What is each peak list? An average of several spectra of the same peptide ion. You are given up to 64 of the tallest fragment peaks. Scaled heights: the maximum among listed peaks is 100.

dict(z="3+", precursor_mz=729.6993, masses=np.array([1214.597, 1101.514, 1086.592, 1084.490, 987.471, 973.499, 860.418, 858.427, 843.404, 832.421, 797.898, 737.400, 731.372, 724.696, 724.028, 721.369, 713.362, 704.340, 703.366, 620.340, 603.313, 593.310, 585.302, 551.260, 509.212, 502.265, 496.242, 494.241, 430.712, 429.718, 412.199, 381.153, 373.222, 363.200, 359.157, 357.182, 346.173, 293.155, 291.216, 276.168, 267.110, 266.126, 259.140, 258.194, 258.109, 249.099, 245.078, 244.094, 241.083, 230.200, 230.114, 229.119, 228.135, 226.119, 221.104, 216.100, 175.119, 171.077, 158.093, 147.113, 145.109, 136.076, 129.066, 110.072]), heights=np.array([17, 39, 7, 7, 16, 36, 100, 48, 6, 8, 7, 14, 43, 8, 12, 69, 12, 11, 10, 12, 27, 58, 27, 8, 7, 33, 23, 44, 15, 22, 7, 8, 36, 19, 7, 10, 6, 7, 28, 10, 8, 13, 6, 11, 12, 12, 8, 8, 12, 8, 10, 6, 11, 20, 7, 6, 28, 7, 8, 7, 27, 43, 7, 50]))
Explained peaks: 175.119 [y1 +R]; 276.168 [y2 +T]; 363.200 [y3 +S]; 494.241 [y4 +M]; 593.310 [y5 +V]; 721.369 [y6 +Q]; 858.427 [y7 +H]; 429.718 [y7^2]; 987.471 [y8 +E]; 1101.514 [y9 +N]; 551.260 [y9^2]; 1214.597 [y10 +I]; 258.194 [b1 +(itraq4)-L]; 373.222 [b2 +D]; 502.265 [b3 +E]; 603.313 [b4 +T]; 731.372 [b5 +Q]; 860.418 [b6 +E]; 973.499 [b7 +L]; 1086.592 [b8 +I]; 797.898 [b12^2]; 158.093 [y1-17]; 259.140 [y2-17]; 346.173 [y3-17]; 704.340 [y6-17]; 1084.490 [y9-17]; 585.302 [b4-18]; 713.362 [b5-18]; 230.200 [a1]; 832.421 [a6]; 724.028 [p-17^3]; 216.100 [int(NE-28)]; 228.135 [int(IN)]; 230.114 [int(TQ)]; 244.094 [int(NE)]; 245.078 [int(DE)]; 249.099 [int(EH-18)]; 258.109 [int(QE)]; 266.126 [int(HQ)]; 267.110 [int(EH)]; 357.182 [int(INE)]; 359.157 [int(ETQ)]; 381.153 [int(NEH)]; 496.242 [int(HQVM)]; 509.212 [int(NEHQ)]; 110.072 [imm H]; 145.109 [tag ion]
Interpretation: (itraq4)-LDETQELINEHQVMSTR
How sure: secure
Other possibilities: -
Modifications: an iTRAQ 4-plex tag on the N-terminus | Theoretical neutral mass: 2186.0759 Da | Explained intensity: 82% | Bonds covered: 16 of 16 | Protein's organism: Plasmodium falciparum | Order not shown by the fragments: none

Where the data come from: Sampled organism(s): Plasmodium falciparum. Peptide fragmentation: HCD.